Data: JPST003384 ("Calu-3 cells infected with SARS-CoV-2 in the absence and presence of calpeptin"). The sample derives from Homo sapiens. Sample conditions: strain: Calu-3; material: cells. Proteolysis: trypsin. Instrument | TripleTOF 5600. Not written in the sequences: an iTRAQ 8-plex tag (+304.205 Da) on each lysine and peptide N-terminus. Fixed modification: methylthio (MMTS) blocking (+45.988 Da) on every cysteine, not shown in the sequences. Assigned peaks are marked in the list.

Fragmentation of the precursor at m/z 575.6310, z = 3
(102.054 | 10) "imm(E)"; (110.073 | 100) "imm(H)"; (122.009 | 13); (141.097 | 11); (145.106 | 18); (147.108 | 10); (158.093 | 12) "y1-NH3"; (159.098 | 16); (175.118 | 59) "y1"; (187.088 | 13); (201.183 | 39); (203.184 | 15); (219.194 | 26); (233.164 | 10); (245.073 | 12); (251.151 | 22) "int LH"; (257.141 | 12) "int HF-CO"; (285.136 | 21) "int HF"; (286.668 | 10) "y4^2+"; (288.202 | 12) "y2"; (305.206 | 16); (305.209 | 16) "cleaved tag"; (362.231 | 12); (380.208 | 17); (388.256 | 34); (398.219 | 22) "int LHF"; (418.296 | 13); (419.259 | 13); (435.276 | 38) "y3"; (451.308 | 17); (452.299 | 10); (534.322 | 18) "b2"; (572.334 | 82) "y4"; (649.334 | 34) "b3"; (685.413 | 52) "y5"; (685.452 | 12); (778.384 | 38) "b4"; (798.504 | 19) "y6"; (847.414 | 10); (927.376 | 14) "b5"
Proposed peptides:
#1 TQDECILHFLR, confident
Molecular formula: C68[13C]7H121N20[15N]O21S2; Calculated monoisotopic mass: 1723.8693 Da; Precursor error: +1.1 ppm; Share of listed intensity explained: 64%; Cleavages seen: 9 of 10; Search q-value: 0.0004; Stretches of unproven order: T1-Q2